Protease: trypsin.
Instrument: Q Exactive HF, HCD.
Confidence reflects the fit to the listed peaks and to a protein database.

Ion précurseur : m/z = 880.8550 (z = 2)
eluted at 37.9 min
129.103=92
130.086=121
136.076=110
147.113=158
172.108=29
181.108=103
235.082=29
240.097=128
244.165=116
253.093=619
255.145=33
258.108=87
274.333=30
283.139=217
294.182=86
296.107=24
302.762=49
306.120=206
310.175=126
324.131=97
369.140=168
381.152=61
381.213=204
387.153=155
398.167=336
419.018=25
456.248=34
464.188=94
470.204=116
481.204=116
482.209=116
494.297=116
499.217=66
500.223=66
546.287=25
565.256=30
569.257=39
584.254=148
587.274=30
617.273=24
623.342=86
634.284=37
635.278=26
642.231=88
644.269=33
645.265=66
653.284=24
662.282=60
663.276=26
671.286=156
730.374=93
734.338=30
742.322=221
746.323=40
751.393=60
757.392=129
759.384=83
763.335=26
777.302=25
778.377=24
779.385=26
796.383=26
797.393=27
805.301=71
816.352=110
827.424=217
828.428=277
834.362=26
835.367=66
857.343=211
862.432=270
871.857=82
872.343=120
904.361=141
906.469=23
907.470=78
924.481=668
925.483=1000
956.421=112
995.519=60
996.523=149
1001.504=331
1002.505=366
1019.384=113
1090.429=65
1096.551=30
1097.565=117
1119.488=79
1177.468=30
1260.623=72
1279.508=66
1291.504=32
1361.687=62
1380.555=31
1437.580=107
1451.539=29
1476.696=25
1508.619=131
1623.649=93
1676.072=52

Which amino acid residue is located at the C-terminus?
Lysine, i.e. K.

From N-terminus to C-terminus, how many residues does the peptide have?
The peptide is 15 residues long.

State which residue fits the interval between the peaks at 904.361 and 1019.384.
The observed gap, 115.023, agrees with the residue mass of aspartate (D), 115.027.

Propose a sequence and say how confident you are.
HDAGTC[+57.0215]YVDASNC[+57.0215]YK
Reliability: 0.99

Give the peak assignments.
{"y1-H2O": 129.103, "y1-NH3": 130.086, "Y immonium": 136.076, "y1": 147.113, "b2-H2O": 235.082, "b2": 253.093, "b3-H2O": 306.120, "y2": 310.175, "b3": 324.131, "b4": 381.152, "b5-H2O": 464.188, "y3": 470.204, "b5": 482.209, "y4": 584.254, "b6": 642.231, "y5-H2O": 653.284, "y5": 671.286, "y6": 742.322, "a7": 777.302, "b7": 805.301, "y7": 857.343, "parent-H2O^2+": 871.857, "parent-NH3^2+": 872.343, "b8": 904.361, "y8": 956.421, "b9": 1019.384, "b10": 1090.429, "y9": 1119.488, "b11": 1177.468, "y10": 1279.508, "b12": 1291.504, "y11": 1380.555, "y12": 1437.580, "b13": 1451.539, "y13": 1508.619, "y14": 1623.649}

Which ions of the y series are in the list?
y1, y2, y3, y4, y5, y6, y7, y8, y9, y10, y11, y12, y13 and y14.

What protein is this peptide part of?
Alpha-soluble NSF attachment protein (alphaSnap, Q23983), residues 77 to 91.

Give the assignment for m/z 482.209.
The peak at m/z 482.209 comes from b5, that is, the first 5 residues (HDAGT), charge 1+.